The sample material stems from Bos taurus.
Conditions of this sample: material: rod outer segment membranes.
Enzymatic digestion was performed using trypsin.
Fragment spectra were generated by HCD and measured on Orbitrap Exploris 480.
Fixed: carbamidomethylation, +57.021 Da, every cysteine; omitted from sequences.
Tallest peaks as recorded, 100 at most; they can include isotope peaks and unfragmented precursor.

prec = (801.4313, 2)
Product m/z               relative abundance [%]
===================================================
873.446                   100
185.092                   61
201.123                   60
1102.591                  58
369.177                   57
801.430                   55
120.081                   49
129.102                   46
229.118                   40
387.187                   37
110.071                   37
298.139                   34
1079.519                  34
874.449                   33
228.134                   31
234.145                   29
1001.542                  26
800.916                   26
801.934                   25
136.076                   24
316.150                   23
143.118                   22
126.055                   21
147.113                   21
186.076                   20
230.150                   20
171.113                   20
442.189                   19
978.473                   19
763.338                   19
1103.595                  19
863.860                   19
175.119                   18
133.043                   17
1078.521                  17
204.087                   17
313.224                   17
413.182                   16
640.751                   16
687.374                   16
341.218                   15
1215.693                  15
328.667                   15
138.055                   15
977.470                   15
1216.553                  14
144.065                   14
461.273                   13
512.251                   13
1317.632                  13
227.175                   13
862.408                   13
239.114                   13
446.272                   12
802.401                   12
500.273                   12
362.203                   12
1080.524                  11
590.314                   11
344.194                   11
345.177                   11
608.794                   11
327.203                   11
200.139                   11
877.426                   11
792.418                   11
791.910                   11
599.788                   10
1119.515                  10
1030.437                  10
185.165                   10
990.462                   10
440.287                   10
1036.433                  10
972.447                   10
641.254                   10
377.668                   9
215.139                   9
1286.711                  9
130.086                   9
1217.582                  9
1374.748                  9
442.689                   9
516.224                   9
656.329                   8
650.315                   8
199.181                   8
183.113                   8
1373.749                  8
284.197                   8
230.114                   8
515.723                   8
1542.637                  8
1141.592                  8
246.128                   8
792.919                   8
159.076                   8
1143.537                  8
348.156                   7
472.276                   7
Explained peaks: 147.11 = y1 +K, 234.15 = y2 +S, 362.20 = y3 +Q, 461.27 = y4 +V, 590.31 = y5 +E, 873.45 = y7 +PW, 1001.54 = y8 +K, 1102.59 = y9 +T, 1286.71 = y11 +AI, 1373.75 = y12 +S, 687.37 = y12++, 229.12 = b2 +DL, 316.15 = b3 +S, 387.19 = b4 +A, 500.27 = b5 +I, 1141.59 = b10, 129.10 = y1-H2O, 130.09 = y1-NH3, 344.19 = y3-H2O, 345.18 = y3-NH3, 298.14 = b3-H2O, 369.18 = b4-H2O, 201.12 = a2, 472.28 = a5, 801.43 = parent++, 327.20 = internal TKP, 413.18 = internal PWE, 440.29 = internal ITKP, 512.25 = internal PWEV, 801.93 = parent++ isotope, 874.45 = y7 isotope, 1103.60 = y9 isotope, 1374.75 = y12 isotope
Top hit: DLSAITKPWEVQSK (99%)
Calculated monoisotopic mass: 1600.8461 Da
Intensity explained: 46%
Backbone bonds with an ion: 11 of 13
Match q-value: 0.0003
Observed mass: 1600.848 Da
Termini: one end was not made by the enzyme
Order not shown by the fragments: D1-L2, P8-W9